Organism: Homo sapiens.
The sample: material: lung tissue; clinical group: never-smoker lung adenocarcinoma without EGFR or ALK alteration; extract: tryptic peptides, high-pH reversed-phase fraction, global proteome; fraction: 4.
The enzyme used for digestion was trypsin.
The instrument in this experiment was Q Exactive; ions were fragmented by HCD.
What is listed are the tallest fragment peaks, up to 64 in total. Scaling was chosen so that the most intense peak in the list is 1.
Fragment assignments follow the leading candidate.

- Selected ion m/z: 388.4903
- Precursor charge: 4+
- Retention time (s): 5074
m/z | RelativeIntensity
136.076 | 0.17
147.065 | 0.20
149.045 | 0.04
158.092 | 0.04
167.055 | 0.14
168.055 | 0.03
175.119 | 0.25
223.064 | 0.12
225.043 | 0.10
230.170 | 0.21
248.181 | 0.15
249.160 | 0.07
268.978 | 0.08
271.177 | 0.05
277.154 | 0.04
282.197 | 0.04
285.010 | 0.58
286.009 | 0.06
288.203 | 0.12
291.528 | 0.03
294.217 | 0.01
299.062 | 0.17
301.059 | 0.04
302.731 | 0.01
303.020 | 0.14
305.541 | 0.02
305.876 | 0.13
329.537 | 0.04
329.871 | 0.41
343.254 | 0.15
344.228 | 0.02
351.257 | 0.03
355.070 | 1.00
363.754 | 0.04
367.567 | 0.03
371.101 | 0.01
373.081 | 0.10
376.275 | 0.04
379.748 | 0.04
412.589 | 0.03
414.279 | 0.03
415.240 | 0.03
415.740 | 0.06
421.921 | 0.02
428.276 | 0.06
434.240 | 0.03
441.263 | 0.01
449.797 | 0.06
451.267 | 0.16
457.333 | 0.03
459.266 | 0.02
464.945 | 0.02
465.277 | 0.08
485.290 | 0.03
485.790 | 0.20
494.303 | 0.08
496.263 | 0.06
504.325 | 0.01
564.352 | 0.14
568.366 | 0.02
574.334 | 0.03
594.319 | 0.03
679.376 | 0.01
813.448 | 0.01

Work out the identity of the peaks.
136.076 is imm Y, 158.092 is y1-NH3, 175.119 is y1, 230.170 is intact tag, 271.177 is y2-NH3, 288.203 is y2, 291.528 is b3+++, 294.217 is b1++, 329.871 is b4+++, 363.754 is b2-NH3++, 367.567 is b5+++, 421.921 is b6+++, 428.276 is b3-NH3++, 434.240 is y3-NH3, 451.267 is y3, 485.790 is b4-NH3++, 494.303 is b4++, 564.352 is y4, 679.376 is y5

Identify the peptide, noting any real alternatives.
[TMT6plex]-K[TMT6plex]REDIYIR (firm)